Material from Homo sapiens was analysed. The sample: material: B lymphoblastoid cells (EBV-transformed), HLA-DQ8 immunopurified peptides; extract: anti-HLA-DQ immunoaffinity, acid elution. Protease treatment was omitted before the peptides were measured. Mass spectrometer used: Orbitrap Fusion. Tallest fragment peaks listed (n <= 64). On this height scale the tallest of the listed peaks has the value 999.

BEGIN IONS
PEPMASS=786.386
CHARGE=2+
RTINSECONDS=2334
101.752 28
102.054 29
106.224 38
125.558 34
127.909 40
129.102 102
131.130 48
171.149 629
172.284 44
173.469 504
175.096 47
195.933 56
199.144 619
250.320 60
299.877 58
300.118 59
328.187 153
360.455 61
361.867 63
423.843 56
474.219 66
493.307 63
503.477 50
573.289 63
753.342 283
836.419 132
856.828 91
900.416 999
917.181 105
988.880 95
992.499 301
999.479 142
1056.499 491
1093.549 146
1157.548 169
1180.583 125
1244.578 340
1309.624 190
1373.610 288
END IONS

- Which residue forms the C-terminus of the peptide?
  Glycine [G].

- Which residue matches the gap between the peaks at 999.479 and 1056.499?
  Spacing 57.020 -> glycine (G), residue mass 57.021.

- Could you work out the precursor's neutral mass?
  1570.757 Da, where the mass equals 2 times (m/z − 1.00728).

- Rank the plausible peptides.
  VVESTGVFTTM(+15.99)EKAG
How sure: confident, 99%

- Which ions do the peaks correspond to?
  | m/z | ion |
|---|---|
| 900.416 | y8 |
| 171.149 | a2 |
| 199.144 | b2 |
| 1056.499 | y10 |
| 1244.578 | y12 |
| 992.499 | y10-CH4SO |
| 1373.610 | y13 |
| 753.342 | y7 |
| 1309.624 | y13-CH4SO |
| 1157.548 | y11 |
| 328.187 | b3 |
| 1093.549 | y11-CH4SO |
| 999.479 | y9 |
| 1180.583 | y12-CH4SO |
| 573.289 | b6 |
| 102.054 | immonium E |

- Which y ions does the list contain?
  y7, y8, y9, y10, y11, y12 and y13.

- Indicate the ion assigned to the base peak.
  Peak m/z 900.416 -> y8: the last 8 residues (FTTMEKAG), charge 1+.

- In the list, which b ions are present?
  b2, b3 and b6.